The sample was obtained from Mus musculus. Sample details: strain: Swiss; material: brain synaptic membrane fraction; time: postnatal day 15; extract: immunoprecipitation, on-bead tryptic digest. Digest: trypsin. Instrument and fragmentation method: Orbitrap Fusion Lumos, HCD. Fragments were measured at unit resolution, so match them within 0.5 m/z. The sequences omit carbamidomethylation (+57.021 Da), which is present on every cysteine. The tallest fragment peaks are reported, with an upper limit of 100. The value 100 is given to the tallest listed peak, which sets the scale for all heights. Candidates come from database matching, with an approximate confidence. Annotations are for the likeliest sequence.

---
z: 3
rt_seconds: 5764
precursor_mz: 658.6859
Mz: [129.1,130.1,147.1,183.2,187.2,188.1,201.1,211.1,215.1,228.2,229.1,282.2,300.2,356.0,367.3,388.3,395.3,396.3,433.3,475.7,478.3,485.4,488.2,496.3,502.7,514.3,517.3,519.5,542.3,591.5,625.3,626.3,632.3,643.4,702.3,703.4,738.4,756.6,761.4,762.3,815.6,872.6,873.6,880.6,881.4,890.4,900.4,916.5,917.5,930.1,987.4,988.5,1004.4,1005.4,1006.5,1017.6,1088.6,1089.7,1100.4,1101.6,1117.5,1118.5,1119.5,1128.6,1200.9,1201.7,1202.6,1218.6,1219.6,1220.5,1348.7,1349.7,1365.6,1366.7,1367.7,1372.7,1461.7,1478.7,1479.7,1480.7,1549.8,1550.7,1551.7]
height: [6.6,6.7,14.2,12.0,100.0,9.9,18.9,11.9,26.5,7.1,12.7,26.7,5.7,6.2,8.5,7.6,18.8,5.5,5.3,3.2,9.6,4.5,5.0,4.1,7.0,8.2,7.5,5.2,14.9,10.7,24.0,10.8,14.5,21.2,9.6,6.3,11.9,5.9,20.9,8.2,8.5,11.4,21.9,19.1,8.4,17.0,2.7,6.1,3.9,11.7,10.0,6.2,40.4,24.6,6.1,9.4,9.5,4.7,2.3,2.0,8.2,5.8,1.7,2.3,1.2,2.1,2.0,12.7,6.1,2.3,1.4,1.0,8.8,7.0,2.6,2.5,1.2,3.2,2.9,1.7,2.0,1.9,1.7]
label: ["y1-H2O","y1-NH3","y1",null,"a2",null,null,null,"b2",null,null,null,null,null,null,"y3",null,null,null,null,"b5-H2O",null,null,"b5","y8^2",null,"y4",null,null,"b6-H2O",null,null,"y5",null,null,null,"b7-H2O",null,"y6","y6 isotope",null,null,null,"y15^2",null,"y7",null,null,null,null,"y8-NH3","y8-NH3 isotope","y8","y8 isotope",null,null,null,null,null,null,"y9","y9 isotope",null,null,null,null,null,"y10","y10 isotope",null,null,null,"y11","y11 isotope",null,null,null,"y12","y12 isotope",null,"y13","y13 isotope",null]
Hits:
1. TIPLALFTINEEDELQK - 99%
Modified residues: none
Molecular formula: C89H144N20O30
Precursor error: +0.1 ppm
Explained intensity: 52%
Protein match: Microtubule-associated protein 7 (Map7, A0A1L1SUN4)
Location: 20-36
Precursor neutral mass: 1973.036 Da
Order taken from the database: T1-I2, P3-L4, L15-Q16